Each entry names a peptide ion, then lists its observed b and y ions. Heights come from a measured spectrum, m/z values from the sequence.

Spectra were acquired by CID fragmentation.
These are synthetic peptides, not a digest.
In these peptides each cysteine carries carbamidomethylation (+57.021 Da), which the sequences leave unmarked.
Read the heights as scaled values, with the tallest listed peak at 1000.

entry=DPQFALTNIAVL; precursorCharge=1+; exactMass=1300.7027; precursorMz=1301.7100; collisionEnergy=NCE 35
         m/e       Height          Ion
======================================
     559.251           10           b5
     672.335           40           b6
     773.383           50           b7
     887.426           40           b8
    1000.510          400           b9
    1071.547          340          b10
    1170.615         1000          b11

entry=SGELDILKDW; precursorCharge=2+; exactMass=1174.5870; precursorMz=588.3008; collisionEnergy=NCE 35
         m/e       Height          Ion
======================================
     205.097          275           y1
     274.103          350           b3
     320.124          700           y2
     337.697           12         y5++
     387.187          250           b4
     448.219         1000           y3
     451.753           38         y7++
     486.256          150         b9++
     502.214          400           b5
     516.274           88         y8++
     544.785           38         y9++
     561.303          987           y4
     615.298          513           b6
     674.387          387           y5
     728.383          925           b7
     789.414          788           y6
     856.477          550           b8
     902.498          350           y7
     971.504          700           b9
    1031.541           62           y8

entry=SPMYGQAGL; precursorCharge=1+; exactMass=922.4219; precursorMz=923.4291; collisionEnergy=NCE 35
         m/e       Height          Ion
======================================
     316.133           40           b3
     388.219           30           y4
     445.241           80           y5
     479.196          140           b4
     536.217           90           b5
     608.304          340           y6
     664.276          450           b6
     735.313         1000           b7
     739.344          160           y7
     792.334          270           b8
     836.397           60           y8

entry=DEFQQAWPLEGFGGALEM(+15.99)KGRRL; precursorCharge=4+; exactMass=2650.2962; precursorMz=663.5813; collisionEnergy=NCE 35
         m/e       Height          Ion
======================================
     245.077           70           b2
     340.199           30        y8+++
     392.145           50           b3
     444.304           10           y3
     469.922           10       y13+++
     501.326           20           y4
     512.937           20       y14+++
     520.204           50           b4
     545.313           10         y9++
     550.631           10       y15+++
     573.824           20        y10++
     582.982         1000       y16+++
     645.009          810       y17+++
     648.262           70           b5
     668.688           20       y18+++
     675.869           50        y12++
     704.380          260        y13++
     711.374          310       y19+++
     719.299          150           b6
     754.060          190       y20+++
     768.901          250        y14++
     776.456           10           y6
     803.083          450       y21+++
     825.443          120        y15++
     840.741           10       b22+++
     873.970          820        y16++
     905.499          120           y7
     967.009           70        y17++
    1002.432           30           b8
    1066.557           30        y19++

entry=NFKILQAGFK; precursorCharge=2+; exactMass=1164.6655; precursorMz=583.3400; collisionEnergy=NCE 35
         m/e       Height          Ion
======================================
     262.119           95           b2
     294.181           60           y2
     308.694           12         b5++
     332.195           12         y6++
     351.203           60           y3
     372.724           60         b6++
     388.737           48         y7++
     390.214          107           b3
     408.242           24         b7++
     422.240          143           y4
     436.753           24         b8++
     452.784          667         y8++
     503.298          333           b4
     510.287          119         b9++
     526.319          571         y9++
     550.298          262           y5
     616.382          119           b5
     663.382          786           y6
     744.440          524           b6
     776.466         1000           y7
     815.477           71           b7
     872.499           48           b8
     904.561          393           y8
    1019.567          107           b9

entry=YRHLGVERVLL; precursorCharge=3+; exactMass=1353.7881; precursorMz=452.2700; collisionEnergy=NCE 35
         m/e       Height          Ion
======================================
     132.102           20           y1
     229.119           50         b3++
     245.186           30           y2
     250.681           10         y4++
     285.661           80         b4++
     314.172          210         b5++
     315.203           80         y5++
     320.172           90           b2
     363.706          170         b6++
     364.737           80         y6++
     393.248           90         y7++
     428.227           90         b7++
     457.231          300           b3
     500.355           80           y4
     506.278          150         b8++
     518.319           50         y9++
     555.812          290         b9++
     570.315           80           b4
     596.370           40        y10++
     612.354         1000        b10++
     627.336          110           b5
     629.398          350           y5
     726.405           20           b6
     728.466          170           y6
     785.488          370           y7
     898.572           10           y8

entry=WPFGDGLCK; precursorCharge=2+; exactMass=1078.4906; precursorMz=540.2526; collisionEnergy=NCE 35
         m/e       Height          Ion
======================================
     239.128          160         y4++
     284.139          160           b2
     307.143           80           y2
     398.687          160         y7++
     431.208          160           b3
     447.213          560         y8++
     477.249          480           y4
     592.276           80           y5
     603.256          120           b5
     649.297         1000           y6
     773.362           40           b7
     796.366          920           y7
     893.419          920           y8
     933.392           80           b8

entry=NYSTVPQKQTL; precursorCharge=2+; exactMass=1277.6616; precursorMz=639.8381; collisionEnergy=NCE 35
         m/e       Height          Ion
======================================
     233.150           60           y2
     278.114           80           b2
     361.208           10           y3
     365.146           20           b3
     466.193           20           b4
     489.303           40           y4
     501.285           10         y9++
     523.767           30         b9++
     565.262          630           b5
     574.291          390        b10++
     582.817           80        y10++
     617.362           20           y5
     714.414         1000           y6
     790.373           20           b7
     813.483           60           y7
     914.531           50           y8
     918.468           30           b8
    1001.563          110           y9
    1046.526          140           b9

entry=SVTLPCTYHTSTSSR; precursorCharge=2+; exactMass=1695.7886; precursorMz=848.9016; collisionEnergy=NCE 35
         m/e       Height          Ion
======================================
     288.155           50           b3
     401.239           40           b4
     450.231           20           y4
     537.263           30           y5
     600.259           20        y10++
     638.310          100           y6
     648.786          770        y11++
     705.328          210        y12++
     755.851          300        y13++
     775.369          120           y7
     938.433           70           y8
    1039.480           60           y9
    1059.493           60           b9
    1160.541           30          b10
    1199.511           50          y10
    1247.573           20          b11
    1296.564         1000          y11
    1348.620           10          b12
    1409.648           30          y12
    1510.695           20          y13

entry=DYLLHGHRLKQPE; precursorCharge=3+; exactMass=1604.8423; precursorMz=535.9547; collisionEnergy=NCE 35
         m/e       Height          Ion
======================================
     245.113          210           y2
     251.137          410         y4++
     279.098          250           b2
     373.172           10           y3
     385.730           30         y6++
     392.182          160           b3
     454.259           50         y7++
     482.770          220         y8++
     496.757           50         b8++
     501.267           20           y4
     505.266           40           b4
     551.299          410         y9++
     607.841          860        y10++
     614.351           50           y5
     617.346          100        b10++
     642.325           70           b5
     664.383         1000        y11++
     681.375          220        b11++
     699.346           10           b6
     729.902           70        b12++
     745.915           10        y12++
     964.532           20           y8

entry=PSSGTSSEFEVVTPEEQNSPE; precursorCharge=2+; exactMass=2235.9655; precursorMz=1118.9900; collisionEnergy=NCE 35
         m/e       Height          Ion
======================================
     733.300           10           b8
     880.368           20           b9
     929.385          530           y8
    1009.411           70          b10
    1030.432         1000           y9
    1108.479           20          b11
    1129.501           10          y10
    1207.548          860          b12
    1228.569           70          y11
    1308.595          370          b13
    1357.612           20          y12
    1504.680           10          y13
    1992.867           20          b19

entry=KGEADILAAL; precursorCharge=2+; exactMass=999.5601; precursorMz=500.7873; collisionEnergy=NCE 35
         m/e       Height          Ion
======================================
     203.139          180           y2
     274.176           60           y3
     364.203           10         b7++
     386.203           10           b4
     387.260           50           y4
     399.721          260         b8++
     435.240         1000         b9++
     614.314           60           b6
     615.371           30           y6
     727.398          180           b7
     798.436          670           b8
     869.473          750           b9

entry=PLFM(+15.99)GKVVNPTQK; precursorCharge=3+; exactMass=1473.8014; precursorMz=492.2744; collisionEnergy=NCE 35
         m/e       Height          Ion
======================================
     147.113           11           y1
     211.144          138           b2
     237.140           11         y4++
     275.171           21           y2
     345.686           32         b6++
     358.213           43           b3
     376.219           21           y3
     393.229           21         y7++
     395.220          128         b7++
     444.754           96         b8++
     457.277           21         y8++
     473.272          223           y4
     485.788           21         y9++
     501.776           32         b9++
     505.248           43           b4
     550.302           21        b10++
     559.305          106        y10++
     562.269           21           b5
     587.315          234           y5
     600.826          287        b11++
     632.840         1000        y11++
     664.855           96        b12++
     686.383          170           y6
     689.382          542        y12++
     690.364          170           b6
     785.452           85           y7
     789.433           32           b7
     888.501           21           b8
     970.568           32           y9
    1002.544           21           b9